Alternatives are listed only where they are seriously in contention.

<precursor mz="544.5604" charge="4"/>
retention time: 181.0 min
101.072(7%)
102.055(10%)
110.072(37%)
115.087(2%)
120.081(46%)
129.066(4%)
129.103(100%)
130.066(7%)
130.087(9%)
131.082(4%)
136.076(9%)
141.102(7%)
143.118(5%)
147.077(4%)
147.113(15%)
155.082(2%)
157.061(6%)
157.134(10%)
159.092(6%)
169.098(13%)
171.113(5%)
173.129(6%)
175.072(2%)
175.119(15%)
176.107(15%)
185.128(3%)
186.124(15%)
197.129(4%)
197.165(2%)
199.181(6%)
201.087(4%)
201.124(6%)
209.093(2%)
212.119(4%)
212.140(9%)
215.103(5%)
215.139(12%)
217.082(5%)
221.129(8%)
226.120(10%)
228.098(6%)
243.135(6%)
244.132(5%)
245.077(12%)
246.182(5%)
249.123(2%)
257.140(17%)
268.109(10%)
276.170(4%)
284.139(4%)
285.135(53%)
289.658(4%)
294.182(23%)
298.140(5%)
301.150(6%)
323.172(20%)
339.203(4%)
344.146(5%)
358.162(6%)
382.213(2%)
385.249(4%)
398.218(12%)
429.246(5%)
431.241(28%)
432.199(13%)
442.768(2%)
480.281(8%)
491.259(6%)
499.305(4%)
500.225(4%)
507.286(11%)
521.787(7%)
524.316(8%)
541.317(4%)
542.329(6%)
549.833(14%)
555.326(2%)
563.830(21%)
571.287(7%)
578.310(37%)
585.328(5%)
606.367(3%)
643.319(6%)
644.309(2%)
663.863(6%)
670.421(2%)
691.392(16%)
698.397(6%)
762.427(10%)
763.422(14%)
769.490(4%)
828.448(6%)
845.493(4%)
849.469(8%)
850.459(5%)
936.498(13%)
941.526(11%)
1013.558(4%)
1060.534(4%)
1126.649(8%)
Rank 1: GKDKLKVDELISSAIFHFK
Posterior probability: 99%
Molecular formula: C101H163N25O28 | Calculated mass: 2174.2099 Da | Precursor error: +1.2 ppm | Explained intensity: 52% | Bond coverage: 17 of 18 | Observed mass: 2174.212 Da
Identified fragments:
E immonium	102.055
H immonium	110.072
F immonium	120.081
y1-H2O	129.103
y1-NH3	130.087
y1	147.113
b2-NH3	169.098
b2	186.124
y2-H2O	276.170
y4 2+	289.658
y2	294.182
b3	301.150
int. VDE	344.146
int. DEL	358.162
b7 2+	385.249
int. IFH	398.218
b4	429.246
y3	431.241
b8 2+	442.768
b9 2+	507.286
b5-H2O	524.316
b5	542.329
b10 2+	563.830
y4	578.310
b6	670.421
y5	691.392
b13-H2O 2+	698.397
y6	762.427
b7	769.490
y7	849.469
y8	936.498
b17 2+	941.526
b9	1013.558
b10	1126.649

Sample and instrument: The sample comes from Homo sapiens. Conditions of this sample: material: peripheral blood mononuclear cells; treatment: inflammatory stimulation; extract: cytoplasmic protein fraction; method: Q Exactive, shotgun LC-MS/MS. Proteolytic enzyme: trypsin. Acquired with HCD fragmentation.